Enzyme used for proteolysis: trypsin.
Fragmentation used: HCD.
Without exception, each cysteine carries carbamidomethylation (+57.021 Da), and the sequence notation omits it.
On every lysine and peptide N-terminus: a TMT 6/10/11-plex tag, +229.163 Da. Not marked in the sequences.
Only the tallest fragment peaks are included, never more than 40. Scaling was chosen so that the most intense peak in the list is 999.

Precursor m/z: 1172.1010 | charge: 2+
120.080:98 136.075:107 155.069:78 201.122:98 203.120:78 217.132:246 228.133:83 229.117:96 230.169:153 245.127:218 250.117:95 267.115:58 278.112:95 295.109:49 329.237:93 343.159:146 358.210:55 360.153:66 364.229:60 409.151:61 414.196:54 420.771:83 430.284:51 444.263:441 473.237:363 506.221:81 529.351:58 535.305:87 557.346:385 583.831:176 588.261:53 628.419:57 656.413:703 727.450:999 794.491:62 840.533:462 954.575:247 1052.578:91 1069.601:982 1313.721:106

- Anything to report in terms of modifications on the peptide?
  The answer is no.

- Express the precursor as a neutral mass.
  (m/z − 1.00728) × 2 = 2342.187 Da.

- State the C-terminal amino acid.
  That is tyrosine (Y).

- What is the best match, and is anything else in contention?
  VDIVAINDPFIDLNYMVY
Confidence: very strong

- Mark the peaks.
    120.080 Imm-F
  136.075 Imm-Y
  201.122 int. DI-CO
  217.132 int. PF-CO
  228.133 int. IN
  229.117 int. DI
  230.169 whole tag
  245.127 int. PF
  250.117 int. NY-CO
  267.115 int. YM-CO
  278.112 int. NY
  295.109 int. YM
  329.237 b1
  343.159 int. IND
  358.210 int. PFI
  360.153 int. DPF
  409.151 int. NYM
  414.196 int. AIND
  444.263 b2
  473.237 int. DPFI
  506.221 int. DLNY
  529.351 a3
  557.346 b3
  628.419 a4
  656.413 b4
  727.450 b5
  840.533 b6
  954.575 b7
  1052.578 b8-NH3
  1069.601 b8
  1313.721 b10

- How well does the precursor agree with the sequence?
  From the calculated m/z, 1172.1108, an error of -8.4 ppm follows.